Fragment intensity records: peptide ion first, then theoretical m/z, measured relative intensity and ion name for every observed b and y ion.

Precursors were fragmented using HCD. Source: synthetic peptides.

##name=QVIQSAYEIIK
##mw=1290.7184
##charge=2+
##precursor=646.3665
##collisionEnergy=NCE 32
Peak m/z  rel_int [%]  ion
147.113  38  y1
228.134  74  b2
260.197  38  y2
341.218  26  b3
373.281  23  y3
476.261  5  y8^2
502.324  21  y4
665.387  28  y5
736.424  33  y6
823.456  100  y7
951.515  56  y8
1064.599  85  y9
1163.667  8  y10
END

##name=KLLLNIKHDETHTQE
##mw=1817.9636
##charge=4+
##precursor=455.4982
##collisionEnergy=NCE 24
Peak m/z  rel_int [%]  ion
148.060  100  y1
355.270  13  b3
402.240  13  b10^3
468.354  7  b4
481.609  33  b12^3
515.291  47  b13^3
526.602  13  y13^3
557.977  93  b14^3
564.297  33  y14^3
676.315  7  y11^2
732.857  7  y12^2
772.433  13  b13^2
END

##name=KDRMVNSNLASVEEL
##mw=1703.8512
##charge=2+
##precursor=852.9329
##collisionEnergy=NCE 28
Peak m/z  rel_int [%]  ion
132.102  17  y1
244.129  3  b2
261.145  10  y2
390.187  17  y3
529.774  17  b9^2
565.293  28  b10^2
608.809  41  b11^2
630.339  14  b5
647.325  3  y6
658.343  38  b12^2
722.864  69  b13^2
744.382  7  b6
787.386  100  b14^2
945.457  7  b8
1058.541  21  b9
1129.578  38  b10
1216.610  10  b11
1315.679  14  b12
1444.721  3  b13
END

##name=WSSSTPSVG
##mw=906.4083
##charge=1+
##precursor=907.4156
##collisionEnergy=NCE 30
Peak m/z  rel_int [%]  ion
175.108  5  y2
262.140  7  y3
274.119  9  b2
359.193  100  y4
361.151  4  b3
460.240  10  y5
549.230  4  b5
832.384  2  b8
END

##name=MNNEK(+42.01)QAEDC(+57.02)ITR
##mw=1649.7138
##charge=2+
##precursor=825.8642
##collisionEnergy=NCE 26
Peak m/z  rel_int [%]  ion
175.119  13  y1
246.091  22  b2
276.167  21  y2
360.134  14  b3
389.251  8  y3
489.176  25  b4
549.281  22  y4
581.780  12  y9^2
646.301  3  y10^2
659.282  20  b5
664.308  34  y5
703.322  20  y11^2
760.344  10  y12^2
787.340  10  b6
793.351  51  y6
858.377  8  b7
864.388  100  y7
987.420  4  b8
992.447  94  y8
1102.447  3  b9
1162.552  65  y9
1291.595  26  y10
1375.562  1  b11
1405.638  15  y11
1519.681  1  y12
END

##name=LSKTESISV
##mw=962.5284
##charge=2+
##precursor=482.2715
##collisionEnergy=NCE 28
Peak m/z  rel_int [%]  ion
118.086  34  y1
201.123  10  b2
205.118  100  y2
323.674  2  b6^2
329.218  3  b3
380.216  2  b7^2
382.213  1  y7^2
430.266  2  b4
559.309  16  b5
646.341  31  b6
759.425  31  b7
763.420  13  y7
846.457  14  b8
850.452  25  y8
END

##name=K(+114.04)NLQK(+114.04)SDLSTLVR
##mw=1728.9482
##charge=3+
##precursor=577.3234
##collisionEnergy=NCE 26
Peak m/z  rel_int [%]  ion
175.119  9  y1
274.187  6  y2
344.721  3  y6^2
357.188  8  b2
387.271  12  y3
420.738  27  b5^2
464.254  11  b6^2
470.272  13  b3
488.319  30  y4
521.767  30  b7^2
566.820  35  y9^2
575.351  100  y5
578.309  32  b8^2
598.331  23  b4
621.826  15  b9^2
630.849  7  y10^2
687.391  13  y11^2
688.435  52  y6
728.891  4  b11^2
744.412  5  y12^2
803.462  43  y7
840.469  7  b5
890.494  40  y8
927.501  4  b6
1042.528  5  b7
1132.632  3  y9
END

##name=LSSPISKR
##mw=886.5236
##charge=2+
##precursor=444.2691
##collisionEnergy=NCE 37
Peak m/z  rel_int [%]  ion
175.119  45  y1
201.123  16  b2
252.169  4  y4^2
300.695  77  y5^2
303.214  7  y2
344.211  17  y6^2
357.213  2  b7^2
385.208  3  b4
387.727  2  y7^2
390.246  66  y3
503.330  49  y4
600.383  100  y5
687.415  55  y6
774.447  71  y7
END

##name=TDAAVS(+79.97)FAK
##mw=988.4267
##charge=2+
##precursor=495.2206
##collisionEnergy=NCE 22
Peak m/z  rel_int [%]  ion
147.113  4  y1
217.082  100  b2
218.150  2  y2
288.119  38  b3
359.156  18  b4
365.218  4  y3
387.183  8  y7^2
444.697  4  y8^2
458.225  7  b5
532.217  20  y4
631.285  20  y5
702.322  40  y6
773.359  100  y7
888.386  15  y8
END

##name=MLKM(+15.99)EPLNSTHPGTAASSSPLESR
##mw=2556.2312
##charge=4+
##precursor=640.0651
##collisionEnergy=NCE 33
Peak m/z  rel_int [%]  ion
175.119  5  y1
245.132  5  b2
262.151  20  y2
301.169  56  y5^2
344.685  7  y6^2
373.227  3  b3
373.682  5  b6^2
391.194  22  y3
430.224  2  b7^2
467.235  2  y9^2
487.246  2  b8^2
504.278  29  y4
518.587  1  b14^3
520.262  3  b4
542.266  2  b15^3
601.330  100  y5
630.315  1  y13^2
649.305  10  b5
649.815  2  b11^2
688.362  20  y6
726.852  3  b13^2
746.358  2  b6
775.394  14  y7
777.376  5  b14^2
809.404  1  y23^3
812.895  11  b15^2
848.413  9  b16^2
849.906  4  y17^2
859.442  2  b7
862.427  10  y8
891.929  3  b17^2
933.464  2  y9
935.445  2  b18^2
1259.623  3  y13
1298.623  4  b11
END

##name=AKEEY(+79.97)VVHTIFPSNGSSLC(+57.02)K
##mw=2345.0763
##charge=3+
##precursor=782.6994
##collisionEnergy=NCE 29
Peak m/z  rel_int [%]  ion
147.113  5  y1
200.139  24  b2
307.143  15  y2
329.182  8  b3
420.228  2  y3
458.225  2  b4
475.224  20  y9^2
507.260  5  y4
518.729  25  b8^2
548.758  14  y10^2
569.252  60  b9^2
594.292  3  y5
625.794  24  b10^2
651.313  8  y6
699.329  28  b11^2
701.254  3  b5
724.354  8  y13^2
765.356  11  y7
773.888  4  y14^2
800.323  6  b6
823.422  2  y15^2
852.388  12  y8
899.391  15  b7
944.937  5  y16^2
949.441  100  y9
1009.458  8  y17^2
1036.450  6  b8
1073.979  17  y18^2
1096.509  54  y10
1137.498  4  b9
1209.593  12  y11
1250.582  5  b10
1310.641  10  y12
1397.650  6  b11
1447.700  2  y13
END

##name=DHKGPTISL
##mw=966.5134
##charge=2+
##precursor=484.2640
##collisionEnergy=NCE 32
Peak m/z  rel_int [%]  ion
110.071  4  immonium H
132.102  35  y1
219.134  100  y2
253.093  8  b2
318.659  4  b6^2
332.218  2  y3
375.201  7  b7^2
381.188  7  b3
418.717  11  b8^2
426.751  9  y8^2
438.210  7  b4
530.318  2  y5
587.340  2  y6
636.310  17  b6
715.435  20  y7
749.394  24  b7
836.426  6  b8
END